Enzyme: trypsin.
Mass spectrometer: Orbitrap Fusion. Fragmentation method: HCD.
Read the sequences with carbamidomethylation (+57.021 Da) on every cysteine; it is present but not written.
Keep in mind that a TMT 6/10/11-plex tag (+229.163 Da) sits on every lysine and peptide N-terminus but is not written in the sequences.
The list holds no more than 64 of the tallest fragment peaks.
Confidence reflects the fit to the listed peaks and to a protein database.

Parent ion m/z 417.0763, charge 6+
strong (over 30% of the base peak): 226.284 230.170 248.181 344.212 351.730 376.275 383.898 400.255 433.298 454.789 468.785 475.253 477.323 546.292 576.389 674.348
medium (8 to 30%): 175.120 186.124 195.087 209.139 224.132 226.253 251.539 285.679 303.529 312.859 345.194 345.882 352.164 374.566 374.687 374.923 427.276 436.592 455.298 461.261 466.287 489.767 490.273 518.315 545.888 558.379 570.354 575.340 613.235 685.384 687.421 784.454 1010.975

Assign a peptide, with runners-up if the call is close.
DKPHVNVGTIGHVDHGK (99%)

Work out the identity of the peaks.
cleaved tag 230.170, y3++ 285.679, b4+++ 312.859, b1+ 345.194, b5+++ 345.882, b2++ 351.730, y1+ 376.275, b6+++ 383.898, b3++ 400.255, y2+ 433.298, y6++ 461.261, b4++ 468.785, y7++ 489.767, y7++ 13C 490.273, b5++ 518.315, y3+ 570.354, b6++ 575.340, y4+ 685.384, y5+ 784.454

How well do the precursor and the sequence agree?
-1.1 ppm, based on a calculated m/z of 417.0768.

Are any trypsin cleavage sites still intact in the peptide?
Missed sites: 0.

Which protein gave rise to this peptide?
Elongation factor Tu, mitochondrial (TUFM, P49411), residues 57 to 73.